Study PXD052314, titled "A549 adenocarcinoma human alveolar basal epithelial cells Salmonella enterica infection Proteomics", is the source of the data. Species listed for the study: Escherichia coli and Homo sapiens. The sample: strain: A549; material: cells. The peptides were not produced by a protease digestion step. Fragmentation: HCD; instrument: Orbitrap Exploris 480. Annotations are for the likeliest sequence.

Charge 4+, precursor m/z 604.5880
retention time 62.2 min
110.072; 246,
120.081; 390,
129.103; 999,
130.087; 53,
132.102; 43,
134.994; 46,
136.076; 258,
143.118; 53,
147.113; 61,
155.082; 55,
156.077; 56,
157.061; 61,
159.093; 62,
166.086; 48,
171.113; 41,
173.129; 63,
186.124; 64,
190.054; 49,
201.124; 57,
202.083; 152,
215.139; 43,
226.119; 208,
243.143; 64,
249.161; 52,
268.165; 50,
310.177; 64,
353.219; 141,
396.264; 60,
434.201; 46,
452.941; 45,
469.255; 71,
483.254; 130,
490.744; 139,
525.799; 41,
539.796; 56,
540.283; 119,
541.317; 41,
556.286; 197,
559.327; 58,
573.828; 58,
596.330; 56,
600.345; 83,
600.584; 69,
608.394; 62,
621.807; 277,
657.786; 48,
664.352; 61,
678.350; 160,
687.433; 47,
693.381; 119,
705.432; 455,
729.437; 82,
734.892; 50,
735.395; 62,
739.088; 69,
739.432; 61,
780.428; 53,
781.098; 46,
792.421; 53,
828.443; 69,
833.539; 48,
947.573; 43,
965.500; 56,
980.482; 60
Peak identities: y(1) 147.113, y(2) 310.177, y(6) 705.432, y(6)^2+ 353.219, y(8) 947.573, b(2) 202.083, b(9)^2+ 556.286, b(10)^2+ 621.807, b(11)^2+ 678.350, b(12)^2+ 734.892, y(1)-H2O 129.103, y(1)-NH3 130.087, b(8)-NH3 965.500, b(8)-NH3^2+ 483.254, GL-CO internal 143.118, PG internal 155.082, GL internal 171.113, PGL internal 268.165, KPGL internal 396.264, PGLKY internal 559.327, H immonium 110.072, F immonium 120.081, Y immonium 136.076, b(12)^2+ isotope 735.395
Peptide call: SNFNHRLLEMILNKPGLKYK
Certainty: 0.90
Other contenders: n/a
Calculated mass: 2414.3257 Da; Explained intensity: 61%; Protein's organism: Homo sapiens; Precursor neutral mass: 2414.323 Da